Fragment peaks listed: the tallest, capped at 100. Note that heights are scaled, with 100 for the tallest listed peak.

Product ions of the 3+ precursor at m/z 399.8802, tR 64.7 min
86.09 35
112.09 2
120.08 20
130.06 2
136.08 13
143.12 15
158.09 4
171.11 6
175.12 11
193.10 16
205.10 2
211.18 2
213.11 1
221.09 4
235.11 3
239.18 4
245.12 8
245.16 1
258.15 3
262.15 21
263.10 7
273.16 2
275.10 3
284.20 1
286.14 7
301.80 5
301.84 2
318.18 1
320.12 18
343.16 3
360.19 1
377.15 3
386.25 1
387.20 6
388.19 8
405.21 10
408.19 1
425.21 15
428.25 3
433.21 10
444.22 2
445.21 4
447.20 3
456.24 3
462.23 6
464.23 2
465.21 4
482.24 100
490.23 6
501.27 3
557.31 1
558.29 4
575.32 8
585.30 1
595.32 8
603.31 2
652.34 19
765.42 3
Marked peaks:
* 112.09 = immonium R-NH3
* 120.08 = immonium F
* 136.08 = immonium Y
* 143.12 = GI-CO internal
* 158.09 = y1-NH3
* 171.11 = GI internal
* 175.12 = y1
* 193.10 = GY-CO internal
* 213.11 = y3++
* 221.09 = GY internal
* 235.11 = a2
* 245.12 = y2-NH3
* 262.15 = y2
* 263.10 = b2
* 284.20 = GIL internal
* 286.14 = DGI internal
* 320.12 = b3
* 405.21 = a4
* 408.19 = y3-NH3
* 425.21 = y3
* 433.21 = b4
* 464.23 = y4-H2O
* 465.21 = y4-NH3
* 482.24 = y4
* 575.32 = a6
* 585.30 = b6-H2O
* 595.32 = y5
* 603.31 = b6
* 652.34 = y6
* 765.42 = y7
Ranking:
1. FDGILGLGYSR, 99%
Precursor error: -0.2 ppm | Bond coverage: 9 of 10 | Order not shown by the fragments: F1-D2

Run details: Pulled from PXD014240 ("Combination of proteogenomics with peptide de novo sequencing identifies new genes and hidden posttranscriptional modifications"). The analysed material came from Sordaria macrospora. Conditions of this sample: strain: R19027 (wild type); genotype: wild type; genome: PRJNA391581; material: mycelium; time: 7 days; medium: BMM liquid medium; method: trypsin digestion, pH 8. The proteins were cleaved with trypsin.